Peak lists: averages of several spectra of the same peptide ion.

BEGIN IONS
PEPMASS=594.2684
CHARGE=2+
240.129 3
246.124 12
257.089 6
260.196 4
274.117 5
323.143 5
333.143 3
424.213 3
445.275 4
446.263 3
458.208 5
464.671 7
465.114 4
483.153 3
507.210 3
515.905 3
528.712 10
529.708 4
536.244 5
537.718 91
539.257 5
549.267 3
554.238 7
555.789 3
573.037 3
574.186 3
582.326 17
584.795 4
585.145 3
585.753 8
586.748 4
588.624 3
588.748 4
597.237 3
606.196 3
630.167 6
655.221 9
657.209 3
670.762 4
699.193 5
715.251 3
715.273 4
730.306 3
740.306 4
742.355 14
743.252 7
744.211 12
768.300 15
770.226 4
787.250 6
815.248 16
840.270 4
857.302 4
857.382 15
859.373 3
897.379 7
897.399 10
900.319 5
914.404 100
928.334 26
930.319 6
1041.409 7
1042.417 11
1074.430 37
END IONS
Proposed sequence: IC[Carbamidomethyl]GDC[Carbamidomethyl]HNAIK
Probability: 99%
Mods: carbamidomethylation on C2 and carbamidomethylation on C5; Molecular formula: C47H78N16O16S2; Monoisotopic mass: 1186.5223 Da; Matched intensity: 64%; Backbone bonds with an ion: 9 of 9; Order taken from the database: none
Peak annotations:
260.196 y2
445.275 y4
582.326 y5
742.355 y6
857.382 y7
914.404 y8
1074.430 y9
537.718 y9 2+
274.117 b2
606.196 b5
743.252 b6
857.302 b7
928.334 b8
464.671 b8 2+
1041.409 b9
897.379 y8-NH3
528.712 y9-H2O 2+
840.270 b7-NH3
246.124 a2
715.251 a6
585.753 parent-NH3 2+
323.143 int. HNA

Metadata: Sample organism: Zea mays. The data were collected using CID fragmentation.